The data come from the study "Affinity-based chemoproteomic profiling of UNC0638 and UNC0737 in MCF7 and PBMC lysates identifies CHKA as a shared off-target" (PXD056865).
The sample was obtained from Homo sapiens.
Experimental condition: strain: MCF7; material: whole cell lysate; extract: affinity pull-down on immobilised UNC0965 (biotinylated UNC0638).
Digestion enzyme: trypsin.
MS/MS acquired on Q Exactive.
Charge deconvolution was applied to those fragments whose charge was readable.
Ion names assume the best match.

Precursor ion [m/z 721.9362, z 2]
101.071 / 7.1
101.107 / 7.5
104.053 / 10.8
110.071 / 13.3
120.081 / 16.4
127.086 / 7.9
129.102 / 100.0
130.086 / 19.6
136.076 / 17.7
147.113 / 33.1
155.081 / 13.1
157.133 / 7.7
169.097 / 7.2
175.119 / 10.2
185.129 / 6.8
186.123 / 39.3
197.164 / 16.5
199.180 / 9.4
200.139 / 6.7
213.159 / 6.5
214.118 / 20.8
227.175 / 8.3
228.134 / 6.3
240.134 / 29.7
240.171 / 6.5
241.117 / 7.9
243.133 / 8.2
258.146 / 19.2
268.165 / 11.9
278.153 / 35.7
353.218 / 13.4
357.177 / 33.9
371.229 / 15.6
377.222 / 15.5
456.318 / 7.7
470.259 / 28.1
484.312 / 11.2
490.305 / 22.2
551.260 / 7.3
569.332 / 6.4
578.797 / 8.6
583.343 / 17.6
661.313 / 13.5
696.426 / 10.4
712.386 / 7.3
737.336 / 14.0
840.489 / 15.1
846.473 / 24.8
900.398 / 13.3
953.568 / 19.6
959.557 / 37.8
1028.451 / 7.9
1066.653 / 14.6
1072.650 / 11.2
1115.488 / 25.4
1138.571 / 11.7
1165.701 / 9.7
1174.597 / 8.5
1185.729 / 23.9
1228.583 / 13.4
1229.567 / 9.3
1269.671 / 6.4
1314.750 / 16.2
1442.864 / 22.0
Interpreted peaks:
147.113: y(1)
278.153: y(2)
377.222: y(3)
490.305: y(4)
846.473: y(7)
959.557: y(8)
1072.650: y(9)
1185.729: y(10)
258.146: b(2)
371.229: b(3)
484.312: b(4)
840.489: b(7)
953.568: b(8)
1066.653: b(9)
129.102: y(1)-H2O
130.086: y(1)-NH3
240.134: b(2)-H2O
241.117: b(2)-NH3
353.218: b(3)-H2O
101.107: a(1)
456.318: a(4)
1442.864: parent
199.180: int(LI-CO)
200.139: int(IN-CO)
213.159: int(LV)
227.175: int(LI)
228.134: int(IN)
243.133: int(EL)
357.177: int(INE)
470.259: int(IINE)
104.053: M immonium
Shortlist:
1. KELIINEILVMK 99%
Error: +0.0 ppm; Explained intensity: 60%; Backbone bonds with an ion: 9 of 11; From protein: Serine/threonine-protein kinase PAK 2 (PAK2, Q13177); Position in protein: 288-299; Measured neutral mass: 1441.858 Da